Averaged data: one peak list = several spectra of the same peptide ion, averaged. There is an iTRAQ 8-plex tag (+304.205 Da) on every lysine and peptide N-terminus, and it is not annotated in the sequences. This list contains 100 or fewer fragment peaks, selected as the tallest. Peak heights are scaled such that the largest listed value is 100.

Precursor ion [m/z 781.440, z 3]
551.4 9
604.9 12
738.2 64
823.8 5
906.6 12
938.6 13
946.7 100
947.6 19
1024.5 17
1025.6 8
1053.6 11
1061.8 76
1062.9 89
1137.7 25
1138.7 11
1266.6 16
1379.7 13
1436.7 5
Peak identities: 906.6 y5; 1024.5 b7; 1137.7 b8; 1266.6 b9; 1379.7 b10; 1436.7 b11; 946.7 b15^2; 823.8 y13-NH3^2; 1025.6 b7 13C; 1138.7 b8 13C
Possible identities:
1. EVFSDAAIELGNELVK (fairly high, 90%)
Modified residues: only the fixed ones; Molecular formula: C91[13C]14H172N24[15N]2O33; Calculated monoisotopic mass: 2341.2991 Da; Cleavages seen: 6 of 15; Organism: Arabidopsis thaliana

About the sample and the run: organism=Arabidopsis thaliana. Fragmentation method: CID. Expect fragment mass errors of up to 0.5 m/z.